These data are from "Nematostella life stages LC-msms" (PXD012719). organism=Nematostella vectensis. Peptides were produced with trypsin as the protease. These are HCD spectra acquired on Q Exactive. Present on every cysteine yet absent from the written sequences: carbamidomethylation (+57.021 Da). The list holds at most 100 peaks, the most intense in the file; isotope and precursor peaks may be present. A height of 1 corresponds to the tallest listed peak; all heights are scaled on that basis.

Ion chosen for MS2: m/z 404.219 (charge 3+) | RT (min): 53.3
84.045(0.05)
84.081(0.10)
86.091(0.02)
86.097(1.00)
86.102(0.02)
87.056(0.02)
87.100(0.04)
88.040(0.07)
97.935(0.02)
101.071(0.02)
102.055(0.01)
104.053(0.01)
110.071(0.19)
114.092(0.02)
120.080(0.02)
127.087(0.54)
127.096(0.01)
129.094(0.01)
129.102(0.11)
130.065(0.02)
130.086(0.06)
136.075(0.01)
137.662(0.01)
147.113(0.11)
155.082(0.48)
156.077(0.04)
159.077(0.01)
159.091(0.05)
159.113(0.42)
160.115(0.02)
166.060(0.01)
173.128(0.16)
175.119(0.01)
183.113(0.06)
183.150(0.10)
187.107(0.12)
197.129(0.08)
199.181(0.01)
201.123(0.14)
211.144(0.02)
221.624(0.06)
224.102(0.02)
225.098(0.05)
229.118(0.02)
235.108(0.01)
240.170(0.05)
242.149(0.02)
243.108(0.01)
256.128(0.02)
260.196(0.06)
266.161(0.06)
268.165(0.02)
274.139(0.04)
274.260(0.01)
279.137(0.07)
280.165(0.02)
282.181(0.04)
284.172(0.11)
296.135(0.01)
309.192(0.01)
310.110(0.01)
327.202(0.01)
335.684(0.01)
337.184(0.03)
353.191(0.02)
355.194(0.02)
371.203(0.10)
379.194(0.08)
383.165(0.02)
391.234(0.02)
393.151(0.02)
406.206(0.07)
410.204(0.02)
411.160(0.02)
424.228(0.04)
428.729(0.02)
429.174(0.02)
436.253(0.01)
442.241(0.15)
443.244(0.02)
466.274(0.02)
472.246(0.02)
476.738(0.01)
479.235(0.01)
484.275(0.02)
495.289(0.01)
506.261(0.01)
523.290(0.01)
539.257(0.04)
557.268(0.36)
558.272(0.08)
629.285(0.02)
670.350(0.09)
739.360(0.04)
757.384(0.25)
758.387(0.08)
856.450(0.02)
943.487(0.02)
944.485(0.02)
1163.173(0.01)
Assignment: GPISVSIDASHK
Confidence: 99%
Molecular formula: C52H87N15O18
Calculated monoisotopic mass: 1209.6354 Da
Explained intensity: 85%
Backbone bonds with an ion: 10 of 11
From protein: Counting factor associated protein D (NEMVEDRAFT_v1g185623, A7S4P4)
Position in protein: 460-471
Order not shown by the fragments: G1-P2
Assignments:
mz,ion
147.113,y1
284.172,y2
371.203,y3
442.241,y4
221.624,y4++
557.268,y5
279.137,y5++
670.350,y6
757.384,y7
379.194,y7++
856.450,y8
428.729,y8++
943.487,y9
472.246,y9++
155.082,b2
268.165,b3
355.194,b4
129.102,y1-H2O
130.086,y1-NH3
266.161,y2-H2O
353.191,y3-H2O
424.228,y4-H2O
539.257,y5-H2O
337.184,b4-H2O
436.253,b5-H2O
523.290,b6-H2O
127.087,a2
240.170,a3
327.202,a4
159.077,int AS
159.113,int SV-CO
173.128,int IS-CO
183.113,int IS-H2O
183.150,int PI-CO
187.107,int SV
201.123,int IS
211.144,int PI
225.098,int SH
229.118,int ID
256.128,int SVS-H2O
274.139,int SVS
296.135,int ASH
411.160,int DASH
484.275,int PISVS
84.081,immonium K-NH3
86.097,immonium L/I
88.040,immonium D
110.071,immonium H
87.100,immonium L/I isotope
160.115,int SV-CO isotope
443.244,y4 isotope
558.272,y5 isotope
758.387,y7 isotope
944.485,y9 isotope